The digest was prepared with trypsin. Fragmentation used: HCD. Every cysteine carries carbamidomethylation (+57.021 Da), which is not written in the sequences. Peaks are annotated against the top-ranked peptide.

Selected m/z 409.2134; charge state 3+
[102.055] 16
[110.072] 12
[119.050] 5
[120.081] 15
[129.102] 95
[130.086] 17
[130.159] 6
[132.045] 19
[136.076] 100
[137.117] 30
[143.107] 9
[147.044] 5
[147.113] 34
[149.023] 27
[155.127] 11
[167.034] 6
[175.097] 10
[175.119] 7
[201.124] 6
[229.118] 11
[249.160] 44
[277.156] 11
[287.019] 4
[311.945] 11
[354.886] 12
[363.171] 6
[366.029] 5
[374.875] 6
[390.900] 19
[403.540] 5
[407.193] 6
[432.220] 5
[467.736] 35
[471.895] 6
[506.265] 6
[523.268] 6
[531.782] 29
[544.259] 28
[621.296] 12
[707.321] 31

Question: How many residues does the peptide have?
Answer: It contains 10 residues.

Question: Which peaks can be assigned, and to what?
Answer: 147.113 y1 +K, 407.193 y3 +ME, 506.265 y4 +V, 621.296 y5 +D, 432.220 y7(2+) +NK, 467.736 y8(2+) +A, 531.782 y9(2+) +K, 129.102 y1-18, 130.086 y1-17, 523.268 y9-17(2+), 403.540 prec-17(3+), 102.055 immonium E, 136.076 immonium Y

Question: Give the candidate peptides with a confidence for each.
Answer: YKANKDVMEK (firm, 99%)

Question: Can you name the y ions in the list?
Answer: y1, y3, y4, y5, y7, y8 and y9.

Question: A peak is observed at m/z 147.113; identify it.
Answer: Identity of m/z 147.113: y1 - the last residue (K), charge 1+.

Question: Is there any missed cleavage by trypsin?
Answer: n = 2; after K2 and K5.